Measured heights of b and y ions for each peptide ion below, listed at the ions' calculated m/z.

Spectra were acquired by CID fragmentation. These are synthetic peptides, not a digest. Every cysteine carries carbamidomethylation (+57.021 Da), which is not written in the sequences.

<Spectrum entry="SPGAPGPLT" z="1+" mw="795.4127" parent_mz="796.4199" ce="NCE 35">
<mz>233.150 242.114 313.151 330.202 387.224 410.203 467.225 484.277 555.314 564.278 612.335 677.362 709.388</mz>
<abundance>1 2 3 49 14 5 23 999 50 4 21 149 22</abundance>
<assignment>"y2" "b3" "b4" "y3" "y4" "b5" "b6" "y5" "y6" "b7" "y7" "b8" "y8"</assignment>
</Spectrum>

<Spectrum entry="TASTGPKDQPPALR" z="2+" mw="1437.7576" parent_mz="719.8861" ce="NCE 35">
<mz>260.124 288.203 359.240 361.172 379.688 418.193 456.293 462.767 492.243 511.293 515.246 539.804 540.770 553.346 576.288 590.328 632.830 633.844 643.341 669.362 681.404 758.368 796.431 886.427 924.526 983.479 1021.579 1078.600 1080.532 1151.569 1179.648 1264.653 1266.680 1337.717</mz>
<abundance>7 22 17 2 8 17 95 32 5 144 12 235 3 623 8 317 6 646 48 86 999 551 253 215 39 21 327 193 8 24 40 53 31 1</abundance>
<assignment>"b3" "y2" "y3" "b4" "b8++" "b5" "y4" "y8++" "b10++" "y9++" "b6" "y10++" "b11++" "y5" "b12++" "y11++" "b13++" "y12++" "b7" "y13++" "y6" "b8" "y7" "b9" "y8" "b10" "y9" "y10" "b11" "b12" "y11" "b13" "y12" "y13"</assignment>
</Spectrum>

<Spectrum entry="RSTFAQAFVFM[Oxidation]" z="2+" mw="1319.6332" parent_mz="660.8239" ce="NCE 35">
<mz>244.140 282.150 313.122 345.188 346.180 381.698 412.190 455.233 492.257 504.767 559.258 563.294 578.301 630.296 691.352 758.354 762.389 829.391 909.458 976.460 1008.526 1077.507 1155.595 1164.539</mz>
<abundance>7 1 639 7 3 7 243 30 48 98 205 80 119 167 188 58 254 38 426 9 999 6 264 3</abundance>
<assignment>"b2" "b5++" "y2" "b3" "b6++" "b7++" "y3" "b8++" "b4" "b9++" "y4" "b5" "b10++" "y5" "b6" "y6" "b7" "y7" "b8" "y8" "b9" "y9" "b10" "y10"</assignment>
</Spectrum>